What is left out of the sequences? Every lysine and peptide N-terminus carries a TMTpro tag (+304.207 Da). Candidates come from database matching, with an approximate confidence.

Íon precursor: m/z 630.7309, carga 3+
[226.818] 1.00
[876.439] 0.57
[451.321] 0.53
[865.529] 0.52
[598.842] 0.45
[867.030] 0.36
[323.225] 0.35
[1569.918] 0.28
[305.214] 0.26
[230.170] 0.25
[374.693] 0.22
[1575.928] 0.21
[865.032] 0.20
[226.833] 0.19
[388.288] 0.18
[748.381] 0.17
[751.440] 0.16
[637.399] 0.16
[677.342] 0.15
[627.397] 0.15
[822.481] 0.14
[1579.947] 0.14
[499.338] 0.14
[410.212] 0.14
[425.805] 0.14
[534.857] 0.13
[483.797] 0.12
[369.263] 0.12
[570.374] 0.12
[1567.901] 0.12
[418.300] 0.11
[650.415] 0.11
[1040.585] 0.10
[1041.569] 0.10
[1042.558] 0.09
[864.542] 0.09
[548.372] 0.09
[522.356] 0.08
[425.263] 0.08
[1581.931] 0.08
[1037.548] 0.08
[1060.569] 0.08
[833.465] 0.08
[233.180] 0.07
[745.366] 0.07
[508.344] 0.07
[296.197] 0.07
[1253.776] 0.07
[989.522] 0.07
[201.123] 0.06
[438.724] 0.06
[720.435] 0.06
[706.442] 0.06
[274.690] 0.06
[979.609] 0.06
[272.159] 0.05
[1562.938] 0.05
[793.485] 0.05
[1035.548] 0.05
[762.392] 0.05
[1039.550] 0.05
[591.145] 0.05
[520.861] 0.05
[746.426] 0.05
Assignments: 305.214 tag ion | 369.263 b1^2+ | 425.805 b2^2+ | 451.321 y1 | 499.338 b3^2+ | 534.857 b4^2+ | 570.374 b5^2+ | 627.397 b6^2+ | 637.399 y2 | 720.435 b7^2+ | 751.440 y3 | 822.481 y4 | 1040.585 y6 | 1253.776 b6
Interpretation: KIFAANWK
ID confidence: near certain, 99%
Competing matches: none close
Molecular formula: C72[13C]21H147N15[15N]6O19
Calculated monoisotopic mass: 1889.1709 Da
Error: -0.0 ppm
Share of listed intensity explained: 22%
Species: Bdellovibrio bacteriovorus
Measured neutral mass: 1889.171 Da

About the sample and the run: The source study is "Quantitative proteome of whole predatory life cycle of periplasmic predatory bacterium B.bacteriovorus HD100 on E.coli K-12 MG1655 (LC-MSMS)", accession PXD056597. Derived from Bdellovibrio bacteriovorus HD100. The digest was prepared with trypsin. MS instrument: Orbitrap Fusion Lumos.